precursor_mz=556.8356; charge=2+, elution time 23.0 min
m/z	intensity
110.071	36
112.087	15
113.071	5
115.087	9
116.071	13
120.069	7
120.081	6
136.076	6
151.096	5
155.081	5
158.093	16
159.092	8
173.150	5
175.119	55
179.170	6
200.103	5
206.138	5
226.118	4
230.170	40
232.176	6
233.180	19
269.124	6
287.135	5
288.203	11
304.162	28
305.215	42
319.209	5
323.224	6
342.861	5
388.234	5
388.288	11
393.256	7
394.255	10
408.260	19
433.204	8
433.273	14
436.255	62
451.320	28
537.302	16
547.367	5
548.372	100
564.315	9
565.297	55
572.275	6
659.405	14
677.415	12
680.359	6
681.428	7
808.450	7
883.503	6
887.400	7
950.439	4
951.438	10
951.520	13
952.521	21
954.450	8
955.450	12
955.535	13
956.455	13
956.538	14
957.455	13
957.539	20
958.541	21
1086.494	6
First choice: QPIPEPK(tmtpro), strong
Share of listed intensity explained: 36%
Cleavages seen: 4 of 6
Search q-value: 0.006
Protein's organism: Homo sapiens
Measured neutral mass: 1111.657 Da
Order taken from the database: Q1-P2, I3-P4
Assigned peaks:
| m/z | ion |
|---|---|
| 548.372 | y2 |
| 436.255 | b4 |
| 565.297 | b5 |
| 305.215 | intact tag |
| 451.320 | y1 |
| 408.260 | a4 |
| 537.302 | a5 |
| 659.405 | y3-H2O |
| 677.415 | y3 |
| 226.118 | b2 |

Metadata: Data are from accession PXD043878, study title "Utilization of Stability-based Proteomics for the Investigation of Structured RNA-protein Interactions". Biological source: Homo sapiens. Sample conditions: strain: LNCaP; material: nuclear lysate. Digestion was done with trypsin. Which instrument and fragmentation? Orbitrap Exploris 480 and HCD.